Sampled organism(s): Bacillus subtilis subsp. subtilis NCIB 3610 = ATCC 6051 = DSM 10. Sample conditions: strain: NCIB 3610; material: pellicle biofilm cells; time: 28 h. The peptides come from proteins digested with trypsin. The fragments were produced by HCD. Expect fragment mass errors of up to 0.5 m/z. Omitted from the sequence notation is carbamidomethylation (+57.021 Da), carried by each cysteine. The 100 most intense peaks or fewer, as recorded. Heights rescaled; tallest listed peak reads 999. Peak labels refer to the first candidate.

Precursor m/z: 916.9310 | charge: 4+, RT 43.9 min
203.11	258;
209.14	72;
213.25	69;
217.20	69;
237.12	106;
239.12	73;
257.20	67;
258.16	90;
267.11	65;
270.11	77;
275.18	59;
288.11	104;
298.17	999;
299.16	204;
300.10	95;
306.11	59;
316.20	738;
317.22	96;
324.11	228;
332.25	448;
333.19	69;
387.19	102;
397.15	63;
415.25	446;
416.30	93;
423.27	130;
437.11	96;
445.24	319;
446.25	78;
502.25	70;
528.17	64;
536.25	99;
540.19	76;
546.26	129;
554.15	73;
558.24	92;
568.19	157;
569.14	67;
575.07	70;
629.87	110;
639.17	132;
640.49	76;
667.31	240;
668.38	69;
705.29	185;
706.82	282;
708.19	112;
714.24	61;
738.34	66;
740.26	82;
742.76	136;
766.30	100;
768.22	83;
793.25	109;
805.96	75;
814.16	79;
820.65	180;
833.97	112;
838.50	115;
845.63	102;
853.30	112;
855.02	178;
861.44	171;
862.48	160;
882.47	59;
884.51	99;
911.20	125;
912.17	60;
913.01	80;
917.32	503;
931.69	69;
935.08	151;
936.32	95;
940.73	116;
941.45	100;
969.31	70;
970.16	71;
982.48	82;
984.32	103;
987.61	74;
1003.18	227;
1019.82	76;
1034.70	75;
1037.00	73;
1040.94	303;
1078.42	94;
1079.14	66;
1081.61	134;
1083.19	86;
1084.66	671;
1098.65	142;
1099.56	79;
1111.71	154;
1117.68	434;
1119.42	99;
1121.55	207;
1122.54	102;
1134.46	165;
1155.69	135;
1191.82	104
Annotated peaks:
* 298.17 = b3-H2O
* 316.20 = b3
* 1084.66 = y31(3+)
* 332.25 = y3
* 415.25 = b4
* 445.24 = y4
* 1040.94 = b20(2+)
* 203.11 = b2
* 1121.55 = y10
* 1098.65 = y21(2+)
* 1081.61 = b10
* 546.26 = b5
* 911.20 = y17(2+)
* 833.97 = b17-H2O(2+)
* 629.87 = y11(2+)
* 1191.82 = y23(2+)
* 288.11 = a3
* 1122.54 = y10 iso1
* 416.30 = b4 iso1
* 558.24 = y5
* 258.16 = y2-NH3
* 982.48 = b9
* 446.25 = y4 iso1
* 257.20 = y2-H2O
* 397.15 = b4-H2O
* 275.18 = y2
Putative IDs:
* DSLVMLGEHVTTDAGTGCVHTAPGHGEDDFIIGQK | very high
Modified residues: only the fixed ones
Formula: C155H242N44O55S2
Matched intensity: 41%
Precursor neutral mass: 3663.695 Da